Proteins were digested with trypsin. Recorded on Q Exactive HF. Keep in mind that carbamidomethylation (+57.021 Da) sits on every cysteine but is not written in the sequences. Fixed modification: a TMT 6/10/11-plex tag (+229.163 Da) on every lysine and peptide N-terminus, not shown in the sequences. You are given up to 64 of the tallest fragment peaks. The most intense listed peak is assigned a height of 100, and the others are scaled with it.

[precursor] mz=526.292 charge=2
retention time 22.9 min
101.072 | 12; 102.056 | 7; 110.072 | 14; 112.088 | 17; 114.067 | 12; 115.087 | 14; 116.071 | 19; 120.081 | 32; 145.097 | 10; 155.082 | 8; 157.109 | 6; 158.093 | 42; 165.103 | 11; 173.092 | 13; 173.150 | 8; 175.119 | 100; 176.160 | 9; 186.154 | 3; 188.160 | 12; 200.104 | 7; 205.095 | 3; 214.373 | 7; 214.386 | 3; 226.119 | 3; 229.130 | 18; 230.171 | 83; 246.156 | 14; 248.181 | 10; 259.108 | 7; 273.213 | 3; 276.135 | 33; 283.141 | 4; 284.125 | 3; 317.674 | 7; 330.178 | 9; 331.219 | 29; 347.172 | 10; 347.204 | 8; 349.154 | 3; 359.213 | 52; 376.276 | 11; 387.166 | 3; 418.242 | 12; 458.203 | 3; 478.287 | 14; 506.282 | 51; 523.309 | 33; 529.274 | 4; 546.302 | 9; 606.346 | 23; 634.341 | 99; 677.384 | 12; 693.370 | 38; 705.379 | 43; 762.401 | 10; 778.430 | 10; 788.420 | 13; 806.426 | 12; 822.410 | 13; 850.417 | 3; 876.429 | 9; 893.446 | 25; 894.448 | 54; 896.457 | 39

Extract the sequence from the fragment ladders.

The precursor sits at m/z 526.292 with charge 2+, so the neutral mass is 1050.569 Da.

Beginning at water plus a proton (19.018), read the y ions from the C-terminus:
y1 175.119: +156.101 = R
y2 246.156: +71.037 = A
y3 347.204: +101.048 = T
y4 418.242: +71.038 = A
y5 546.302: +128.060 = Q
y6 693.370: +147.068 = F
Gap between the last y ion and the whole peptide (MH+): 358.21 = E with the terminal +229.16

From a start of one proton (1.007), the b ions read from the N-terminal end:
b1 359.213: +358.206 = E with the terminal +229.16
b2 506.282: +147.069 = F
b3 634.341: +128.059 = Q
b4 705.379: +71.038 = A
b5 806.426: +101.047 = T
From the end of the b ladder to the whole peptide (MH+, less water): 227.14 = a gap that could be A + R, or L/I + N, or Q + V

The assignment is EFQATAR, and calculation gives its mass as 1050.566 Da.

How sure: 99%
Identified fragments: 175.12 [y1] | 246.16 [y2] | 347.20 [y3] | 418.24 [y4] | 546.30 [y5] | 693.37 [y6] | 359.21 [b1] | 506.28 [b2] | 634.34 [b3] | 705.38 [b4] | 806.43 [b5] | 157.11 [y1-H2O] | 158.09 [y1-NH3] | 229.13 [y2-NH3] | 330.18 [y3-NH3] | 529.27 [y5-NH3] | 788.42 [b5-H2O] | 331.22 [a1] | 478.29 [a2] | 606.35 [a3] | 677.38 [a4] | 778.43 [a5] | 145.10 [int(AT-CO)] | 155.08 [int(AT-H2O)] | 173.09 [int(AT)] | 200.10 [int(QA)] | 276.14 [int(FQ)] | 347.17 [int(FQA)] | 101.07 [imm. Q] | 102.06 [imm. E] | 112.09 [imm. R-NH3] | 120.08 [imm. F] | 230.17 [intact tag]